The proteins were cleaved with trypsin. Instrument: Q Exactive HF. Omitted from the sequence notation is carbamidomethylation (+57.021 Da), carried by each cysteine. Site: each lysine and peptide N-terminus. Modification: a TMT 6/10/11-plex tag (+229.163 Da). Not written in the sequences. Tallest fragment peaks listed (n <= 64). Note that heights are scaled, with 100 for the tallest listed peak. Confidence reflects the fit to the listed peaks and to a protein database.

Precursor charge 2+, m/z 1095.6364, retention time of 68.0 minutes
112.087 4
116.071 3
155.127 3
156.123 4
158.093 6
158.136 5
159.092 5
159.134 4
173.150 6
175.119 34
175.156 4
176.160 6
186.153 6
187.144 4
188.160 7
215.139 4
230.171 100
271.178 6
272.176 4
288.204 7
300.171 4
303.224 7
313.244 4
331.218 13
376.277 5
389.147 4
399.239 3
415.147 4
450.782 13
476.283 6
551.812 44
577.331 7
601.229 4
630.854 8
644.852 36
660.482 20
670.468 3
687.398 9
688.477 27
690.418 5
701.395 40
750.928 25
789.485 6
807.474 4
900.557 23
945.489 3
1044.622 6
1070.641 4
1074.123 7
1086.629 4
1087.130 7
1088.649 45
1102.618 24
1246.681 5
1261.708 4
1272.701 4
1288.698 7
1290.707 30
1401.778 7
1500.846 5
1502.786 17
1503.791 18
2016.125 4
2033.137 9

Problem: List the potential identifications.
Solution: TKPDSDWIVITSTLR
Conf.: 99%
Other contenders: none

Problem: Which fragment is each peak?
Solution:
175.119  y1
288.204  y2
476.283  y4
577.331  y5
690.418  y6
789.485  y7
1088.649  y9
1290.707  y11
1502.786  y13
331.218  b1
688.477  b2
900.557  b4
1102.618  b6
1288.698  b7
644.852  b7++
1401.778  b8
701.395  b8++
1500.846  b9
750.928  b9++
807.474  b10++
158.093  y1-NH3
271.178  y2-NH3
1070.641  y9-H2O
1272.701  y11-H2O
670.468  b2-H2O
303.224  a1
660.482  a2
1086.629  prec-H2O++
1087.130  prec-NH3++
187.144  int(IT-CO)
215.139  int(IT)
272.176  int(WI-CO)
300.171  int(WI)
389.147  int(SDW)
399.239  int(WIV)
415.147  int(PDSD)
601.229  int(PDSDW)
112.087  imm. R-NH3
159.092  imm. W
230.171  intact tag
1503.791  y13 M+1

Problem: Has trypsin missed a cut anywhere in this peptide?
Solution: Missed sites: 0.